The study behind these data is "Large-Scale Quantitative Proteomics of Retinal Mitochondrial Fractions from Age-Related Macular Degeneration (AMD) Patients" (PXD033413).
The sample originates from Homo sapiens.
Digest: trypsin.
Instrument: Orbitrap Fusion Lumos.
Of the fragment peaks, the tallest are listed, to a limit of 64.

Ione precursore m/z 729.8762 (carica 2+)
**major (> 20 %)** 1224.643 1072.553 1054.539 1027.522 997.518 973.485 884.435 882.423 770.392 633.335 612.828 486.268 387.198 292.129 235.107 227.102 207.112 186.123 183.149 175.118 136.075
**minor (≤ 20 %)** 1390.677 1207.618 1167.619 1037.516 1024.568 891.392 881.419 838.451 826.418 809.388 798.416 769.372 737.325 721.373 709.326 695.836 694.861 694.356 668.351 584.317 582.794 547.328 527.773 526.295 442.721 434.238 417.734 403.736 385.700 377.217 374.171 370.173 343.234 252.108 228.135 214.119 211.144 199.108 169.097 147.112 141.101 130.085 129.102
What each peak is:
ion	m/z
y1	175.118
y3	387.198
y4	486.268
y5	633.335
y6	770.392
y6^2+	385.700
y7	884.435
y7^2+	442.721
y8	997.518
y9	1054.539
y9^2+	527.773
y10	1167.619
y10^2+	584.317
y11	1224.643
y11^2+	612.828
y12^2+	694.356
b2	235.107
b3	292.129
b8	826.418
b9	973.485
b10	1072.553
y3-NH3	370.173
y9-NH3	1037.516
y11-NH3	1207.618
b8-NH3	809.388
a2	207.112
LN internal	228.135
NH internal	252.108
immonium Y	136.075
y12^2+ isotope	694.861
Likeliest peptide: AYGLGLNHFVPDR, confident, 99%
PTMs: none; Error: -2.5 ppm; Explained intensity: 63%; Bond coverage: 11 of 12; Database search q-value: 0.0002; Protein: Retinoid isomerohydrolase (RPE65, Q16518); Taxon: Homo sapiens